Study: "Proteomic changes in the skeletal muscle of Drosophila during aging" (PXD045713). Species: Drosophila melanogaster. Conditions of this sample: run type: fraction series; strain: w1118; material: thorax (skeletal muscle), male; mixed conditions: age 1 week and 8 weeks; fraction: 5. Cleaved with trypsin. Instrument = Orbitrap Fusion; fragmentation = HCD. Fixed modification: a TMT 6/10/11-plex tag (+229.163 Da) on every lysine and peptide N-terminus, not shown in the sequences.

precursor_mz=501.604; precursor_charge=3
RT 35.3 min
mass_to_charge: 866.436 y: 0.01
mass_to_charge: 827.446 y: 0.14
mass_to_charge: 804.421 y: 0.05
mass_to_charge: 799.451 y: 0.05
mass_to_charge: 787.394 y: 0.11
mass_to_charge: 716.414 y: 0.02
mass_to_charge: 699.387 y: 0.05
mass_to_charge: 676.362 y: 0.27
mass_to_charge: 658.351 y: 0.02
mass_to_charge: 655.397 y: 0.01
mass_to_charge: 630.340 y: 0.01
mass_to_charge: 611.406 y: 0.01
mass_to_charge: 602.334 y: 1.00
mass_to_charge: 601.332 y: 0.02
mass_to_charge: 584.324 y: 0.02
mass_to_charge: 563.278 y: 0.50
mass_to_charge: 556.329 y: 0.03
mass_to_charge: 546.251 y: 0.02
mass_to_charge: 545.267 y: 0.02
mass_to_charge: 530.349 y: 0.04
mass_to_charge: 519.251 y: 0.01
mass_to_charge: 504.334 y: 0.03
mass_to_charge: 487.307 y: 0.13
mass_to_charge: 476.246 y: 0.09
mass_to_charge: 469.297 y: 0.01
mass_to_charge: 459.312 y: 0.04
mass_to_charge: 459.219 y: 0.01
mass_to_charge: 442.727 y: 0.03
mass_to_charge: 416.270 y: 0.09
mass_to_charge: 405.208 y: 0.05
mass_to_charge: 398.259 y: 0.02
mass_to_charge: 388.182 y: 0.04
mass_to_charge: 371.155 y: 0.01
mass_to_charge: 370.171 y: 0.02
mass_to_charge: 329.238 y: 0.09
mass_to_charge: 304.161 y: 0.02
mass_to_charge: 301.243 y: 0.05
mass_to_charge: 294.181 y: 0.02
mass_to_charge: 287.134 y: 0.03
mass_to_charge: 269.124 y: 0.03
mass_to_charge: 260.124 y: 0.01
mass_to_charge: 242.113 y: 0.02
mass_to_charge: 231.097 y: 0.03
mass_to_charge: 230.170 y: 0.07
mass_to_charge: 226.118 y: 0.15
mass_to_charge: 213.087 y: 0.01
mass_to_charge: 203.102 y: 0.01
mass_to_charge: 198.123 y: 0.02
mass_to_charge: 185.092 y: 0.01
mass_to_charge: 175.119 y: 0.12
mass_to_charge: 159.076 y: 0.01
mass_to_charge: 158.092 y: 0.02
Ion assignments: y1 +R (175.12) | y2 +E (304.16) | y3 +T (405.21) | y4 +A (476.25) | y5 +S (563.28) | y6 +I (676.36) | y7 +Q (804.42) | b1 +V (329.24) | b2 +S (416.27) | b3 +A (487.31) | b4 +D (602.33) | b5 +P (699.39) | b6 +Q (827.45) | y1-NH3 (158.09) | y2-NH3 (287.13) | y3-NH3 (388.18) | y4-NH3 (459.22) | y5-H2O (545.27) | y5-NH3 (546.25) | y6-H2O (658.35) | y7-NH3 (787.39) | y8-NH3(2+) (442.73) | b2-H2O (398.26) | b3-H2O (469.30) | b4-H2O (584.32) | a1 (301.24) | a3 (459.31) | a6 (799.45) | int. SA (159.08) | int. DP-CO (185.09) | int. PQ-CO (198.12) | int. TE-CO (203.10) | int. DP (213.09) | int. PQ (226.12) | int. TE (231.10) | int. SAT-H2O (242.11) | int. SAT (260.12) | int. SADP (371.16) | tag ion (230.17)
Ranked matches:
* VSADPQISATER	near certain
Modifications: only the fixed ones
Molecular formula: C60[13C]4H108N17[15N]O23
Monoisotopic mass: 1501.7939 Da
Neutral mass: 1501.790 Da
Order taken from the database: none